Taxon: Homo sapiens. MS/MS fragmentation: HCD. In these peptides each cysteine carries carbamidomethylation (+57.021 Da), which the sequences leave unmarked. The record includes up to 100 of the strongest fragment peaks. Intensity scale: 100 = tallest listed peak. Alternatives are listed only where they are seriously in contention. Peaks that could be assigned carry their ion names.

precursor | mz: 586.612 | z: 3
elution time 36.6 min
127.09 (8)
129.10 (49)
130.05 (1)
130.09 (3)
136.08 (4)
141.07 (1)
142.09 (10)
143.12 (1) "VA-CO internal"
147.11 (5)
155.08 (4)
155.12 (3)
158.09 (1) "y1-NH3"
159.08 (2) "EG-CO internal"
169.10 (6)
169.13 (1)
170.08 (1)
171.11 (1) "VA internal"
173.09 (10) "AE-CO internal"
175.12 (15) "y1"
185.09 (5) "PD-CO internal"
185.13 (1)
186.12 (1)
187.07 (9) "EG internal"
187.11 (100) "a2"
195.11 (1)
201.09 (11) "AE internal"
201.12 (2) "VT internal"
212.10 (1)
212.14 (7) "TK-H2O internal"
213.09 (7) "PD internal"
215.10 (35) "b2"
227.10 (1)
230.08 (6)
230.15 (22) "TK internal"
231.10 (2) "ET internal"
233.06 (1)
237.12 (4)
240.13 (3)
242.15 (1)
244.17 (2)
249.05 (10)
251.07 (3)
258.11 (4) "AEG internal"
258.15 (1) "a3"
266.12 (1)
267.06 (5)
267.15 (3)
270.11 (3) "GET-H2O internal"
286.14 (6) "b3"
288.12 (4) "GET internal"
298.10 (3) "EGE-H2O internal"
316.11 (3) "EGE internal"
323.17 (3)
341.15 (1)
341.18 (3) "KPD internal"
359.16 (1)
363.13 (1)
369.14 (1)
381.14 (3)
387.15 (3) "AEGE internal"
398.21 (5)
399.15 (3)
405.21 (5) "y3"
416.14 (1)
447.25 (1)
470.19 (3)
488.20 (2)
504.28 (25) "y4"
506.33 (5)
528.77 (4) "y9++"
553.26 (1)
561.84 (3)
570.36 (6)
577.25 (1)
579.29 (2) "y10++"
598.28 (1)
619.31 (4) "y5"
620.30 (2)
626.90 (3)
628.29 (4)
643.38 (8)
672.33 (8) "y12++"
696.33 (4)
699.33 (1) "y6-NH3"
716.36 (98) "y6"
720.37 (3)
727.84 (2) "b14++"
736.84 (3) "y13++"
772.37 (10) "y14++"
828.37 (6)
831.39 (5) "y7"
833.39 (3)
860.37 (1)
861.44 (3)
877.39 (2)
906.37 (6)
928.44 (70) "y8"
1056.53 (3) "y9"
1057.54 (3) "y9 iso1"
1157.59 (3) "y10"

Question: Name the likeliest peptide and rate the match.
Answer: N[Deamidated]VAEGETKPDPDVTER, 0.99

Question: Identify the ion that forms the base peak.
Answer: Assignment for m/z 187.11: a2, i.e. the first 2 residues (NV), charge 1+, minus CO.

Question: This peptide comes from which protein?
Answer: Hemopexin (HPX, P02790), residues 34 to 49.

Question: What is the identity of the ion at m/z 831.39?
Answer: For m/z 831.39, the assignment is y7: the last 7 residues (DPDVTER), charge 1+.

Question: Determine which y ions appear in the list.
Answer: y1, y3, y4, y5, y6, y7, y8, y9, y10, y12, y13 and y14.